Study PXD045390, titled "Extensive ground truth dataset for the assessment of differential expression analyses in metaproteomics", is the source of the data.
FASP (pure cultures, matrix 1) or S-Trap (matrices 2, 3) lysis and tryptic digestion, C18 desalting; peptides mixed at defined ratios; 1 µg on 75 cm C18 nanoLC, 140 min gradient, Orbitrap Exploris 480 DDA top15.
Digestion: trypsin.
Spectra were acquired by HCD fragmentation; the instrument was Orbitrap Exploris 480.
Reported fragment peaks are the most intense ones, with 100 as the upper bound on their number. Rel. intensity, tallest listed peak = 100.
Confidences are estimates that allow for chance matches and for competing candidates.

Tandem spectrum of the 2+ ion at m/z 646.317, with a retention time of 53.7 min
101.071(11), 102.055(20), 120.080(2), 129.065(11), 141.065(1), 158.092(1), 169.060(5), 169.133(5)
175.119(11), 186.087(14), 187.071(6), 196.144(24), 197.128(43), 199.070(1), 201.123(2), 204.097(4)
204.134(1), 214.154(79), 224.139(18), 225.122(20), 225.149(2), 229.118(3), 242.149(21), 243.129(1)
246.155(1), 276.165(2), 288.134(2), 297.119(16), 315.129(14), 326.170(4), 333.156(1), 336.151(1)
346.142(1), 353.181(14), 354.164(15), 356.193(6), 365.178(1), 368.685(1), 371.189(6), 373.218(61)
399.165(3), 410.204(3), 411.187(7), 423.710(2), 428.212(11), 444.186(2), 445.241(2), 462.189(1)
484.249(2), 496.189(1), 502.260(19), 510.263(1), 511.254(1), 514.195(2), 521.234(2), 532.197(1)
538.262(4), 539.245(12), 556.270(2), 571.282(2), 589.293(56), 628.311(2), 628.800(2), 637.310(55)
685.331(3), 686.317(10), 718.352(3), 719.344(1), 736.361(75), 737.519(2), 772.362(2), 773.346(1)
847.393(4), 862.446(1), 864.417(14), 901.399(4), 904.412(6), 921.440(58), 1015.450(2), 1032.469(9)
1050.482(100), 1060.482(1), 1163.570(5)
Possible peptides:
- QIEGQFSEPTR	99%
Chemical formula: C55H86N16O20; Calculated mass: 1290.6204 Da; Cleavages seen: 10 of 10; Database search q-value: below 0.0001; Neutral mass: 1290.619 Da
Marked peaks: 1050.482 = y9, 214.154 = a2, 736.361 = y6, 373.218 = y3, 921.440 = y8, 589.293 = y5, 637.310 = prec-H2O 2+, 242.149 = b2, 102.055 = E immonium, 225.122 = b2-NH3, 502.260 = y4, 224.139 = b2-H2O, 297.119 = internal EGQ-H2O, 354.164 = b3-NH3, 315.129 = internal EGQ, 353.181 = b3-H2O, 864.417 = y7, 186.087 = internal GQ, 539.245 = b5-NH3, 101.071 = a1, 175.119 = y1, 428.212 = b4, 686.317 = b6-NH3, 1032.469 = y9-H2O, 411.187 = b4-NH3, 371.189 = b3, 356.193 = y3-NH3, 904.412 = y8-NH3, 187.071 = internal EG, 1163.570 = y10, 169.060 = internal EG-H2O, 901.399 = b8-H2O, 847.393 = y7-NH3, 538.262 = b5-H2O, 410.204 = b4-H2O, 685.331 = b6-H2O, 718.352 = y6-H2O, 276.165 = y2, 571.282 = y5-H2O, 423.710 = y7-H2O 2+, 556.270 = b5, 484.249 = y4-H2O, 120.080 = F immonium, 772.362 = b7-H2O, 773.346 = b7-NH3, 158.092 = y1-NH3, 333.156 = internal GQF, 368.685 = y6 2+